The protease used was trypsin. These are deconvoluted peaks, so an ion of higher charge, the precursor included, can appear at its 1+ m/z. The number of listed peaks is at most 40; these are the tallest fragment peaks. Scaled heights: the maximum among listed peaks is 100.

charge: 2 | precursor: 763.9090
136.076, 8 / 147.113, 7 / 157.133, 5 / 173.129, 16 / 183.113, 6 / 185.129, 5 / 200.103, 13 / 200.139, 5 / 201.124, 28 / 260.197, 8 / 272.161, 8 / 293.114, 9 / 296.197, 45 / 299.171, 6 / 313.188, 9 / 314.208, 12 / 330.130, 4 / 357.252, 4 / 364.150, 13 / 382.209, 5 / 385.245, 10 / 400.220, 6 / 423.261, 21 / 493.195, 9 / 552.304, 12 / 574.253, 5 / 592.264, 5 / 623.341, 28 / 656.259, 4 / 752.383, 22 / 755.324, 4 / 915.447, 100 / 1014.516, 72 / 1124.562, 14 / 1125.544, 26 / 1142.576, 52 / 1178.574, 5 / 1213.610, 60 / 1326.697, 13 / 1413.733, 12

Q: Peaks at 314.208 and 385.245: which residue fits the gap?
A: The gap amounts to 71.037; the matching residue is alanine (A) at residue mass 71.037.

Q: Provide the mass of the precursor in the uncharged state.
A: Applying (m/z − 1.00728) × 2 yields 1525.803 Da.

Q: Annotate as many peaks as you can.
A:
- 147.113: y1 +K
- 260.197: y2 +L
- 423.261: y3 +Y
- 552.304: y4 +E
- 623.341: y5 +A
- 752.383: y6 +E
- 915.447: y7 +Y
- 1014.516: y8 +V
- 1142.576: y9 +Q
- 1213.610: y10 +A
- 1326.697: y11 +L
- 1413.733: y12 +S
- 201.124: b2 +LS
- 314.208: b3 +L
- 385.245: b4 +A
- 1124.562: y9-H2O
- 1125.544: y9-NH3
- 183.113: b2-H2O
- 296.197: b3-H2O
- 173.129: a2
- 357.252: a4
- 157.133: internal LA-CO
- 185.129: internal LA
- 200.103: internal AQ
- 272.161: internal SLA
- 293.114: internal YE
- 299.171: internal AQV
- 313.188: internal LAQ
- 330.130: internal EAE
- 364.150: internal YEA
- 400.220: internal SLAQ
- 493.195: internal YEAE
- 136.076: immonium Y

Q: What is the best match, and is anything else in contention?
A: LSLAQVYEAEYLK - very strong, 99%

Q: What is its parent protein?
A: U3 small nucleolar ribonucleoprotein protein MPP10 (SFRICE_010246, A0A2H1VPT4, Spodoptera frugiperda), residues 423 to 435 (not unique: other genes encoding it, 2).

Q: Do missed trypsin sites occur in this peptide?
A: It has none.

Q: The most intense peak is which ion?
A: The peak at m/z 915.447 is y7: the last 7 residues (YEAEYLK), charge 1+.